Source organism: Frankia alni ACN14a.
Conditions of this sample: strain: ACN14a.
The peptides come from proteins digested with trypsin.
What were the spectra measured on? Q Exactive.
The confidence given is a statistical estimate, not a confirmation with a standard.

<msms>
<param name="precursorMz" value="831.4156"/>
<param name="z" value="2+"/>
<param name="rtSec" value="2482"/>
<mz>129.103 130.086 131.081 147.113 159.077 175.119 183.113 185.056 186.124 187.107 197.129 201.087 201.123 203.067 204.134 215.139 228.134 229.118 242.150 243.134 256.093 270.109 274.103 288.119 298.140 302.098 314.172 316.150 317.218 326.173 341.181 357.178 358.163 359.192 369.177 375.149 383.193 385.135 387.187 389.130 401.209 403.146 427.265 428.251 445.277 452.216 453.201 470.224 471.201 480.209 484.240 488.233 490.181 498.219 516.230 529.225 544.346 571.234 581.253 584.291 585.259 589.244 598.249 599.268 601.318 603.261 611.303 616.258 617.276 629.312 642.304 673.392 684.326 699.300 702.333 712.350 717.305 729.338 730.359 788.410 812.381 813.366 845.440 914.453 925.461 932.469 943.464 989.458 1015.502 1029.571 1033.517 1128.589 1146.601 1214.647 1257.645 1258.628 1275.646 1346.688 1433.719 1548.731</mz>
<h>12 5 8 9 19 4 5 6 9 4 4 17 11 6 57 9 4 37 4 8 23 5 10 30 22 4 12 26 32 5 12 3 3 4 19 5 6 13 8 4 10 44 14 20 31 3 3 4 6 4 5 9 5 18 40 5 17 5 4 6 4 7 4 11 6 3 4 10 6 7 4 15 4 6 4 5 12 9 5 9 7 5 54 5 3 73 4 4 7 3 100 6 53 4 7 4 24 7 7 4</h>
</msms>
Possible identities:
- IDSAELTSGDEVQIGK (99%)
Mods: none; Calculated monoisotopic mass: 1660.8156 Da; Error: +0.7 ppm; Matched intensity: 81%; Bond coverage: 15 of 15; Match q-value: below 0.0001; Protein: FHA domain-containing protein (FRAAL2271, Q0RNG8); Organism: Frankia alni; Measured neutral mass: 1660.817 Da; Stretches of unproven order: none
Peak identities:
- y1-H2O, 129.103
- y1-NH3, 130.086
- internal-SA-CO, 131.081
- y1, 147.113
- internal-SA, 159.077
- internal-DS-H2O, 185.056
- y2-H2O, 186.124
- y2-NH3, 187.107
- internal-LT-H2O, 197.129
- internal-AE, 201.087
- a2, 201.123
- internal-DS, 203.067
- y2, 204.134
- internal-LT, 215.139
- internal-VQ, 228.134
- b2, 229.118
- internal-QI, 242.150
- internal-EL, 243.134
- internal-DSA-H2O, 256.093
- internal-SAE-H2O, 270.109
- internal-DSA, 274.103
- internal-SAE, 288.119
- b3-H2O, 298.140
- internal-GDE, 302.098
- internal-AEL, 314.172
- b3, 316.150
- y3, 317.218
- internal-EVQ, 357.178
- a4, 359.192
- b4-H2O, 369.177
- b4, 387.187
- internal-SGDE, 389.130
- internal-DSAE, 403.146
- y4-H2O, 427.265
- y4-NH3, 428.251
- y4, 445.277
- a5, 488.233
- b5-H2O, 498.219
- b5, 516.230
- y5, 544.346
- a6, 601.318
- b6-H2O, 611.303
- b6, 629.312
- y6, 673.392
- b7-H2O, 712.350
- b7, 730.359
- y7, 788.410
- y8, 845.440
- y9-H2O, 914.453
- y9, 932.469
- y10-H2O, 1015.502
- y10, 1033.517
- y11-H2O, 1128.589
- y11, 1146.601
- y12-NH3, 1258.628
- y12, 1275.646
- y13, 1346.688
- y14, 1433.719
- y15, 1548.731